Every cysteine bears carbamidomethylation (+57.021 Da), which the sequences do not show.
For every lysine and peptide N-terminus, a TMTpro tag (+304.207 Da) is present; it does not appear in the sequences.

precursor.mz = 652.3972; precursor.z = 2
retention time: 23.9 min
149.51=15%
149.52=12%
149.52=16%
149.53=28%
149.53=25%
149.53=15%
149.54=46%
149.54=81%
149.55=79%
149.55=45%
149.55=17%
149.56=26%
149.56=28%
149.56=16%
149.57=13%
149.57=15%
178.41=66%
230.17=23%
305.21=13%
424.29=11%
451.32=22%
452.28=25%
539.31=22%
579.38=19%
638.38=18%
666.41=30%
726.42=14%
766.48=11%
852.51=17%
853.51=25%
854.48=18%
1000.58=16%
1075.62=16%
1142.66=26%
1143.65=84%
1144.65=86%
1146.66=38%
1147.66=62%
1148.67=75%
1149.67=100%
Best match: FSVSGAK (90%)
Modified residues: only the fixed ones | Formula: C47[13C]14H100N10[15N]4O16 | Mass error: +0.4 ppm | Explained intensity: 13% | Bond coverage: 5 of 6 | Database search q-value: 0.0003 | Organism: Homo sapiens | Precursor neutral mass: 1302.780 Da
Assigned peaks: 305.21 is cleaved tag, 424.29 is a1, 451.32 is y1, 452.28 is b1, 539.31 is b2, 579.38 is y3, 638.38 is b3, 666.41 is y4, 852.51 is y6

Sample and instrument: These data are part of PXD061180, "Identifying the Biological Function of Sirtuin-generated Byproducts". Source organism: Homo sapiens. Conditions of this sample: strain: HCT116; material: cell lysate; extract: soluble fraction after 48-58 °C heat gradient; multiplexed treatments: water control, O-acetyl-ADP-ribose, ADP-ribose, nicotinamide, NAD, AMP (1 mM each). Enzyme used for proteolysis: trypsin. These are HCD spectra acquired on Orbitrap Fusion Lumos.